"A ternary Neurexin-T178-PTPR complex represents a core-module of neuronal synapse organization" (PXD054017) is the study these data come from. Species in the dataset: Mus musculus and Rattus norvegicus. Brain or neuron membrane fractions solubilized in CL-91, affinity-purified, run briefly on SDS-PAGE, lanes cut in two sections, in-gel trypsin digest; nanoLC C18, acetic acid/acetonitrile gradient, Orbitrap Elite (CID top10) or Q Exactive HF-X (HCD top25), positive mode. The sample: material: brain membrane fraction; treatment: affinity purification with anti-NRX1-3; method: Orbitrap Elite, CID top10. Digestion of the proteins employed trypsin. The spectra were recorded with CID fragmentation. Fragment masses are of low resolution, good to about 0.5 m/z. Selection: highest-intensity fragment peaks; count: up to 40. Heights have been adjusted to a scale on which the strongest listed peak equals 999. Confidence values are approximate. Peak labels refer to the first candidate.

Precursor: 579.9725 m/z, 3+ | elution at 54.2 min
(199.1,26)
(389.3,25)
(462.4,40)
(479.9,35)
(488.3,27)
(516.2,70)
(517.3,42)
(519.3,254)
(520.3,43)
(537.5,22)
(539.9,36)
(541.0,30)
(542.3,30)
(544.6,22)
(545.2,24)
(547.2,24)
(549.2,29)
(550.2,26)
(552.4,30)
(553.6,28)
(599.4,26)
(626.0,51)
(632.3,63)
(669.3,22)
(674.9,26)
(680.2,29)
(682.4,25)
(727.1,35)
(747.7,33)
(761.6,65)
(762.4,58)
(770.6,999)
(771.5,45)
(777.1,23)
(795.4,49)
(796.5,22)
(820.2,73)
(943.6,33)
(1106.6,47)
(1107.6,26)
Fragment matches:
y5 519.3
y6 632.3
y7 795.4
y11 2+ 626.0
y12 2+ 669.3
y14 2+ 770.6
b2 199.1
b5 488.3
b9 943.6
b10 1106.6
b7-H2O 682.4
y5 13C 520.3
y7 13C 796.5
b10 13C 1107.6
What it could be:
1. VVSS[+27.9949]SIVDKYIGESAR: 0.60
2. VVS[+27.9949]SSIVDKYIGESAR: 0.20
3. VVSSS[+27.9949]IVDKYIGESAR: 0.10
Same sequence; the site is what is uncertain.